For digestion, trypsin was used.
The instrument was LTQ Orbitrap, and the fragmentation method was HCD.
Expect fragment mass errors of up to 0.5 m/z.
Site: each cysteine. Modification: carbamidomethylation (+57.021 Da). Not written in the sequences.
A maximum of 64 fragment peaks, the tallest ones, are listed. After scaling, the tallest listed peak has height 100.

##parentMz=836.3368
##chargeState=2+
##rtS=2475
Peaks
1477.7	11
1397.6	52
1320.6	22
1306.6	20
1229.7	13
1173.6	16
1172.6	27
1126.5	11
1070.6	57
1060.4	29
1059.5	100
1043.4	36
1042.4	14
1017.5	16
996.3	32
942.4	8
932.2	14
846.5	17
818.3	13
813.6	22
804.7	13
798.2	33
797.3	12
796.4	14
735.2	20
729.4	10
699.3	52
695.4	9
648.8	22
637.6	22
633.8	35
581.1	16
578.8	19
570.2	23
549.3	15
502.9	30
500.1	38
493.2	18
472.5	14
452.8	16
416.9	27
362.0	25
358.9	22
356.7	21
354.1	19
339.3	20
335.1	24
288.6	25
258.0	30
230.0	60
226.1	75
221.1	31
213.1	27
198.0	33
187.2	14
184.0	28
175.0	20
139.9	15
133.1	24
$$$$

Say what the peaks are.
m/z 1059.5: y8
m/z 699.3: y11++
m/z 1397.6: y11
m/z 500.1: b4
m/z 258.0: b2-NH3
m/z 1060.4: y8 isotope
m/z 1172.6: y9
m/z 335.1: y2
m/z 133.1: a1
m/z 1320.6: b11-NH3
m/z 175.0: y1
m/z 354.1: b3-H2O
m/z 1173.6: y9 isotope
m/z 549.3: y4-NH3
m/z 1042.4: y8-NH3
m/z 796.4: b7-H2O
m/z 695.4: y5

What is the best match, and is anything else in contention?
#1 CNPQLNSYECACR (prob. 99%)

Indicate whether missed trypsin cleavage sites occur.
The peptide contains none.

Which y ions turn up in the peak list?
y1, y2, y5, y8, y9 and y11.